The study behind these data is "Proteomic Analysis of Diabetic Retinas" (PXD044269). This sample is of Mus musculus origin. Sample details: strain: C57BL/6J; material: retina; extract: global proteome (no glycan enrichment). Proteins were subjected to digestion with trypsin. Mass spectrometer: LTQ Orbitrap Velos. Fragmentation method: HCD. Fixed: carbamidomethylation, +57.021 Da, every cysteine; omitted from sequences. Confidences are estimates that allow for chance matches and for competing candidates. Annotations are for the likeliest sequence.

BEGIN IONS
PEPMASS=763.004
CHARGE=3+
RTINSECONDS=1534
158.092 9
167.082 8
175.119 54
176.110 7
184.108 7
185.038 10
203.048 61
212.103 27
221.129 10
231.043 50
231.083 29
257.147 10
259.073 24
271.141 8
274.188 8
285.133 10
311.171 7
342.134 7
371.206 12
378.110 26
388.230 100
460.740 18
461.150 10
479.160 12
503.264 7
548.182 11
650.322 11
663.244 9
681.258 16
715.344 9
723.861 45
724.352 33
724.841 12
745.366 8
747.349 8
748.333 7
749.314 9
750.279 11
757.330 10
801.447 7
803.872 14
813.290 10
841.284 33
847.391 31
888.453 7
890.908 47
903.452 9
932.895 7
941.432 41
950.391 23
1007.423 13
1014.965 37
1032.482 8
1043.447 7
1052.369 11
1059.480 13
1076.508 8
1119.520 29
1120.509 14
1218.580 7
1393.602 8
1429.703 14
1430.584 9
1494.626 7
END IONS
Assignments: 175.12 y1 +R, 274.19 y2 +V, 388.23 y3 +N, 503.26 y4 +D, 650.32 y5 +F, 460.74 y7^2 +RN, 723.86 y12^2, 803.87 y13^2 +C, 847.39 y14^2 +S, 890.91 y15^2 +S, 941.43 y16^2 +T, 1014.97 y17^2 +F, 259.07 b2 +M(ox)E(-h2o), 681.26 b6, 841.28 b7 +C, 1052.37 b9 +PN, 950.39 b16^2, 1007.42 b17^2 +N, 158.09 y1-NH3, 371.21 y3-NH3, 747.35 y6-NH3, 903.45 y7-NH3, 1032.48 y8-NH3, 1119.52 y9-NH3, 1218.58 y10-NH3, 1429.70 y12-NH3, 715.34 y12-NH3^2, 663.24 b6-H2O, 231.08 a2, 813.29 a7, 757.33 p-NH3^3, 184.11 internal PN-CO, 212.10 internal PN, 311.17 internal PNV
Candidates:
- M(ox)E(-h2o)FTSSCPNVSERNFDNVR | 0.90
Modifications: oxidation on M1 and dehydration on E2
Monoisotopic mass: 2285.9794 Da
Cleavages seen: 13 of 18
Neutral mass: 2285.990 Da
Stretches of unproven order: M1-E2, P8-N9, V10-E12, R13-N14